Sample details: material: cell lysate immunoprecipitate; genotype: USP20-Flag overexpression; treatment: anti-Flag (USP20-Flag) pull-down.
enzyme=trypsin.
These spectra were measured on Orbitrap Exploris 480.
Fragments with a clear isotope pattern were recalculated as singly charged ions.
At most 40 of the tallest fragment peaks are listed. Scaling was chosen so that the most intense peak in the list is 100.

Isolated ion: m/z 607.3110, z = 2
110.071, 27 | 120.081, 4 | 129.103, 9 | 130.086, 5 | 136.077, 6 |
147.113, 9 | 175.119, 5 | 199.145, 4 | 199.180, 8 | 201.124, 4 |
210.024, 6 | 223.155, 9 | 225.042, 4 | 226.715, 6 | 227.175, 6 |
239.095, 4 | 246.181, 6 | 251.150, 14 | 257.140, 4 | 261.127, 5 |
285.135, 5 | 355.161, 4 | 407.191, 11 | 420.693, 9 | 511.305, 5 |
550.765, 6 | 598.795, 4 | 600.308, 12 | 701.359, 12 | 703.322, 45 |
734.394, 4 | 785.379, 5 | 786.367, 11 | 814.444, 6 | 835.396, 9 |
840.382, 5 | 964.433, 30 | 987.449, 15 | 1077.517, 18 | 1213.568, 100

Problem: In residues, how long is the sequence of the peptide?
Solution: 10 residues.

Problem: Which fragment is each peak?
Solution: imm H 110.071; imm F 120.081; y1-H2O 129.103; y1-NH3 130.086; y1 147.113; a2 199.180; b2 227.175; y7(2+) 420.693; b4 511.305; y9(2+) 550.765; parent-NH3(2+) 598.795; y6 703.322; y7 840.382; y8 987.449

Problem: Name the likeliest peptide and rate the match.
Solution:
* LLFHPNC(+57.02)GQK [very strong, 99%]

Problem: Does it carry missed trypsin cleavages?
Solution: There are none.